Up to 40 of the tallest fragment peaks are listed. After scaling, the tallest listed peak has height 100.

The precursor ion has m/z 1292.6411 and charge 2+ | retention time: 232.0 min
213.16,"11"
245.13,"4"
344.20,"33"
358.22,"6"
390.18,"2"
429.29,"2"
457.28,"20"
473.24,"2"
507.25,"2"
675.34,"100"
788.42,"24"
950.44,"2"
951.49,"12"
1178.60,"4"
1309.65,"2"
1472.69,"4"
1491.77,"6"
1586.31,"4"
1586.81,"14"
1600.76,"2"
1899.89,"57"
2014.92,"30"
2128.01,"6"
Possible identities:
- VLMLIDPSDQYMNLYLPASTSGR 0.99
Modifications: none; Molecular formula: C114H182N28O36S2; Explained intensity: 90%; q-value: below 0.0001; From protein: Translation-related protein (yhiI, Q88CH5); Protein positions: 212-234; Neutral mass: 2583.268 Da; Stretches of unproven order: V1-L2, P7-D9, Q10-Y11, N13-L14, P17-A18, S19-R23
Assigned peaks:
b2: 213.16
internal LM: 245.13
b3: 344.20
a4: 429.29
b4: 457.28
internal MLID: 473.24
y5: 507.25
y7: 675.34
y8: 788.42
y17(2+): 950.44
y9: 951.49
y11: 1178.60
y12: 1309.65
y14: 1600.76
y17: 1899.89
y18: 2014.92
y19: 2128.01

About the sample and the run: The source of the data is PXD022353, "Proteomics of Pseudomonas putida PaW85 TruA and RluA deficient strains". Material from Pseudomonas putida KT2440 was analysed. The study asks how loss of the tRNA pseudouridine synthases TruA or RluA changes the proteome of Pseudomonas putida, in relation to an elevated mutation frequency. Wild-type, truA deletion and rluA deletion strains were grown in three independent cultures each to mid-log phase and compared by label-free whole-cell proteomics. Digestion was done with trypsin. Data were collected on LTQ Orbitrap XL.